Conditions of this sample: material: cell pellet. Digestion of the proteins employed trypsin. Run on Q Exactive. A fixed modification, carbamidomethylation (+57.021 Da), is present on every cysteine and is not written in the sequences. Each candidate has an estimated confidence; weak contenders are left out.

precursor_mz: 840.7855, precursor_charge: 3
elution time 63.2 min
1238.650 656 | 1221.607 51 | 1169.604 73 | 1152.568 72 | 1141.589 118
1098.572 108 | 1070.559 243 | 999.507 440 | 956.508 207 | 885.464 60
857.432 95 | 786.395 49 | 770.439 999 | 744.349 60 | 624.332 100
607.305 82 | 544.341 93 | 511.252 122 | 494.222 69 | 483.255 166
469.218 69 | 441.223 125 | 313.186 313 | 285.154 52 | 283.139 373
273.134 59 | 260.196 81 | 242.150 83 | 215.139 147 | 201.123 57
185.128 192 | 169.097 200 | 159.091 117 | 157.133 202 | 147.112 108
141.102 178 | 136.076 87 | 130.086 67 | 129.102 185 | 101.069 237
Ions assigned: 147.112 (y1) | 260.196 (y2) | 544.341 (y5) | 770.439 (y7) | 956.508 (y8) | 1070.559 (y9) | 1141.589 (y10) | 1238.650 (y11) | 185.128 (b2) | 313.186 (b3) | 885.464 (b8) | 999.507 (b9) | 1098.572 (b10) | 1169.604 (b11) | 129.102 (y1-H2O) | 130.086 (y1-NH3) | 1221.607 (y11-NH3) | 157.133 (a2) | 141.102 (PA-CO internal) | 169.097 (PA internal) | 201.123 (IS internal) | 242.150 (LQ internal) | 283.139 (PAN internal) | 285.154 (NVA internal) | 469.218 (PANW internal) | 511.252 (PENGL internal) | 624.332 (PENGLI internal) | 101.069 (immonium Q) | 159.091 (immonium W)
Sequence: ALQISDKENVALPANWPENGLIK 99%
Modified residues: none
Calculated monoisotopic mass: 2519.3384 Da
Error: -1.5 ppm
Cleavages seen: 14 of 22
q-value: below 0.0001
Residues the ladder does not order: A1-L2, I4-E8, P17-E18, N19-L21